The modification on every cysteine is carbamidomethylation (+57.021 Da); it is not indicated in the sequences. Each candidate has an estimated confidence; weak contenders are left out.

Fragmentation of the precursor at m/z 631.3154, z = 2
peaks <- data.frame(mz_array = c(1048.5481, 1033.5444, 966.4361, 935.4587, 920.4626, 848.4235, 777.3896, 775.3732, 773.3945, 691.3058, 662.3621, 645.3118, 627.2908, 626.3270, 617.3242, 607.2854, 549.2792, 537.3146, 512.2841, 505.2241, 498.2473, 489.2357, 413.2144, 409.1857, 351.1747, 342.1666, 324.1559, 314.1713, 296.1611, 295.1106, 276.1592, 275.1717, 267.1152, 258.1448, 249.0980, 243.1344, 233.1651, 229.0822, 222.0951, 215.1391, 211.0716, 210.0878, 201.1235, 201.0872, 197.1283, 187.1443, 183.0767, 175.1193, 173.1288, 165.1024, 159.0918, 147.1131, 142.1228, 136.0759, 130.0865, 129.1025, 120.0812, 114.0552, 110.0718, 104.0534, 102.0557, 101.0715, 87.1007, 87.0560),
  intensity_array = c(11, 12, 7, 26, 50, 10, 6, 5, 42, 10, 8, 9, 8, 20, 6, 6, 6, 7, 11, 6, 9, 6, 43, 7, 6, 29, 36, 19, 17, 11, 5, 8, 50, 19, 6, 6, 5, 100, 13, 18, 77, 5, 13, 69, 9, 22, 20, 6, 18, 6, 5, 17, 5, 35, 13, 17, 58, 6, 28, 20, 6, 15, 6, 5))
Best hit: [Delta:H(2)C(2)]-DSLFFNVHEK (85%)
Modified residues: an acetaldehyde adduct on the N-terminus; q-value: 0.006; Residues the ladder does not order: D1-S2
Explained peaks: {"y(1)": 147.11, "y(2)": 276.16, "y(3)": 413.21, "y(4)": 512.28, "y(5)": 626.33, "y(6)": 773.39, "y(7)": 920.46, "y(8)": 1033.54, "b(2)": 229.08, "b(3)": 342.17, "b(4)": 489.24, "y(1)-18": 129.10, "y(1)-17": 130.09, "y(2)-18": 258.14, "b(2)-18": 211.07, "b(3)-18": 324.16, "a(1)": 114.06, "a(2)": 201.09, "a(3)": 314.17, "int. SL-28": 173.13, "int. SL": 201.12, "int. FFN": 409.19, "int. FNVH": 498.25, "immonium N": 87.06, "immonium E": 102.06, "immonium H": 110.07, "immonium F": 120.08}

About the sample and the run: Digestion of the proteins employed trypsin. Fragmented by HCD.